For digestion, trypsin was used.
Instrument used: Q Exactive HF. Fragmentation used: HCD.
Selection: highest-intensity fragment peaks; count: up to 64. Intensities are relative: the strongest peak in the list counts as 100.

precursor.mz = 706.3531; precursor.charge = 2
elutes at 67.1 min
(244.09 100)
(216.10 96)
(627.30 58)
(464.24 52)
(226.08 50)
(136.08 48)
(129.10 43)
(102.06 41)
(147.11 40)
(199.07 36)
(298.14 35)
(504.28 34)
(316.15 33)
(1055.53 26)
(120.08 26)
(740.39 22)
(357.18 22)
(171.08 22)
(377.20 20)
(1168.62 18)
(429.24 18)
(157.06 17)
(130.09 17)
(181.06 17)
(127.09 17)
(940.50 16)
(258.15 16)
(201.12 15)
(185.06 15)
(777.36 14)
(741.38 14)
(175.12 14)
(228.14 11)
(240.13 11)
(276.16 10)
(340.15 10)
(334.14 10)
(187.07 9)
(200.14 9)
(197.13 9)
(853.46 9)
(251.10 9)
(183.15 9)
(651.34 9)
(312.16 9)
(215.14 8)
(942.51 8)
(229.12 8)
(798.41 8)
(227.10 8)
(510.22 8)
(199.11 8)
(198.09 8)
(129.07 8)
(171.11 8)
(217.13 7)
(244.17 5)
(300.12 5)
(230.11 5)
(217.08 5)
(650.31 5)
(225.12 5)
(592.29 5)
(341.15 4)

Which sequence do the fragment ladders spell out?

From precursor m/z 706.3531 and charge 2+, the neutral mass comes to 1410.692 Da.

y ions: C-terminus first, starting mass water plus a proton (19.018):
y1 147.11: +128.09 = K
y2 276.16: +129.05 = E
y3 377.20: +101.04 = T
y4 464.24: +87.04 = S
y5 627.30: +163.06 = Y
y6 740.39: +113.09 = L/I
y7 853.46: +113.07 = L/I
y8 940.50: +87.04 = S
y9 1055.53: +115.03 = D
y10 1168.62: +113.09 = L/I
Subtracting the last y ion from MH+: 243.08 = perhaps D + Q, or E + N (order unknown)

b ions in order from the N-terminus, measured from a proton (1.007):
b2 244.09: +243.08 = perhaps D + Q, or E + N, or G + W (order unknown)
b3 357.18: +113.09 = L/I

Sequence with mass gaps: <243.08>LDSLLYSTEK. Any L could be I.

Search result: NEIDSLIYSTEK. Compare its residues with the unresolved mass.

Gap 243.08 -> NE (243.086)
The whole peptide comes to 1410.688 Da, against 1410.692 measured.

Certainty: 99%
Assignments: 147.11 = y1 | 276.16 = y2 | 377.20 = y3 | 464.24 = y4 | 627.30 = y5 | 740.39 = y6 | 853.46 = y7 | 940.50 = y8 | 1055.53 = y9 | 1168.62 = y10 | 244.09 = b2 | 357.18 = b3 | 129.10 = y1-H2O | 130.09 = y1-NH3 | 258.15 = y2-H2O | 226.08 = b2-H2O | 340.15 = b3-NH3 | 216.10 = a2 | 201.12 = SL internal | 229.12 = ID internal | 251.10 = YS internal | 298.14 = IDS-H2O internal | 316.15 = IDS internal | 102.06 = imm. E | 136.08 = imm. Y